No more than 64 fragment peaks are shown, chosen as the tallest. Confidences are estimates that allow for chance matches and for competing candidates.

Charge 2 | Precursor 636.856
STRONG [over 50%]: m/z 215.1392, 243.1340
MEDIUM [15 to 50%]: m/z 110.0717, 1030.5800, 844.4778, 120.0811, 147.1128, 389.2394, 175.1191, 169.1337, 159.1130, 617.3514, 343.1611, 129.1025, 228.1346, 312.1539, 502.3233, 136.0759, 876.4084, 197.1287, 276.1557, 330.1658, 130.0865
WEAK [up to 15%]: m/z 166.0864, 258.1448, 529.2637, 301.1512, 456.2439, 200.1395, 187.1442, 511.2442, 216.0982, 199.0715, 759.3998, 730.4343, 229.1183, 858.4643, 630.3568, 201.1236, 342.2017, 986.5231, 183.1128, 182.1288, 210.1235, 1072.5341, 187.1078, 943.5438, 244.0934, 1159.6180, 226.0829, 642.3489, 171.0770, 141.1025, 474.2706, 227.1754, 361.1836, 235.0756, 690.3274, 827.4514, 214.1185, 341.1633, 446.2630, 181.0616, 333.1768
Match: LESVNIDILEK
How sure: confident
PTMs: none | Theoretical neutral mass: 1271.6973 Da | Intensity explained: 60% | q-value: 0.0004 | Source protein: NADPH:adrenodoxin oxidoreductase, mitochondrial (LOC118262298, A0A9R0CU42) | Location: 45-55 | Species: Spodoptera frugiperda | Observed mass: 1271.697 Da
What each peak is: 129.1025 y1-H2O | 130.0865 y1-NH3 | 147.1128 y1 | 159.1130 internal SV-CO | 187.1078 internal SV | 200.1395 internal NI-CO | 201.1236 internal ID-CO | 214.1185 internal VN | 215.1392 a2 | 227.1754 internal IL | 228.1346 internal NI | 229.1183 internal ID | 243.1340 b2 | 258.1448 y2-H2O | 276.1557 y2 | 301.1512 internal SVN | 312.1539 b3-H2O | 330.1658 b3 | 342.2017 internal IDI | 343.1611 internal NID | 389.2394 y3 | 456.2439 internal NIDI | 502.3233 y4 | 617.3514 y5 | 730.4343 y6 | 827.4514 y7-NH3 | 844.4778 y7 | 943.5438 y8 | 1030.5800 y9 | 1159.6180 y10

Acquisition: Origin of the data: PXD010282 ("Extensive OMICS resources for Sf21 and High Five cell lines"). The study's record names Spodoptera frugiperda and Trichoplusia ni. Experimental condition: strain: Sf21; material: cells; extract: tryptic peptides, high pH reversed-phase prefractionated; method: MaxQuant Andromeda peak list, HCD FTMS. Proteins were cut into peptides with trypsin. Fragments with a clear isotope pattern were recalculated as singly charged ions.